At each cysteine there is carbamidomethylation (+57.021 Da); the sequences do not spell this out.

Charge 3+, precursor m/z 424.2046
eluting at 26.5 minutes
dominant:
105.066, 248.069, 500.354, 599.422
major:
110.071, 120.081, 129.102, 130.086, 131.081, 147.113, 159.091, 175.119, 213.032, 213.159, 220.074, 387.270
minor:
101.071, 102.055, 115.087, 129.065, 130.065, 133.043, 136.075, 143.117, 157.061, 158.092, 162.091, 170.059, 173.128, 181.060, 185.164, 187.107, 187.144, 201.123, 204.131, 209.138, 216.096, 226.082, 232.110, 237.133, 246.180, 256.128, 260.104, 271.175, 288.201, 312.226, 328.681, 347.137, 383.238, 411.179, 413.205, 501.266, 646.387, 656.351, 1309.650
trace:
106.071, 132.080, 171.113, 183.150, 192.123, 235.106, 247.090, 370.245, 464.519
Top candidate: NEQGWCIHVK, fairly confident
PTMs: only the fixed ones | Formula: C55H83N17O16S | Share of listed intensity explained: 20% | Backbone bonds with an ion: 4 of 9 | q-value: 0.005 | Precursor neutral mass: 1269.592 Da | Order not shown by the fragments: N1-W5, C6-I7
Ion assignments: 147.11 [y1], 129.10 [y1-H2O], 159.09 [imm(W)], 110.07 [imm(H)], 130.09 [y1-NH3], 102.06 [imm(E)], 656.35 [y5], 383.24 [y3], 216.10 [a2], 133.04 [imm(C(cam))], 246.18 [y2], 101.07 [imm(Q)], 413.21 [y6-NH3^2], 328.68 [y5^2], 226.08 [b2-H2O], 192.12 [y3^2]

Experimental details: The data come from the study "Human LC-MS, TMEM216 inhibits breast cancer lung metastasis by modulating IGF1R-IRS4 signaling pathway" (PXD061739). organism=Homo sapiens. The study examines how TMEM216 restrains breast cancer lung metastasis through IGF1R-IRS4 signaling. To find TMEM216-associated proteins, Flag-tagged TMEM216 was expressed in 293FT cells, affinity-purified, and the eluate was resolved by SDS-PAGE and analyzed by mass spectrometry. Only a single run is deposited. Conditions of this sample: strain: 293FT; material: cells; genotype: Flag-TMEM216 expression; treatment: Flag pull-down, bait TMEM216; extract: anti-Flag affinity eluate, SDS-PAGE gel band. enzyme=trypsin. Mass spectrometer: Q Exactive. Fragmentation method: HCD.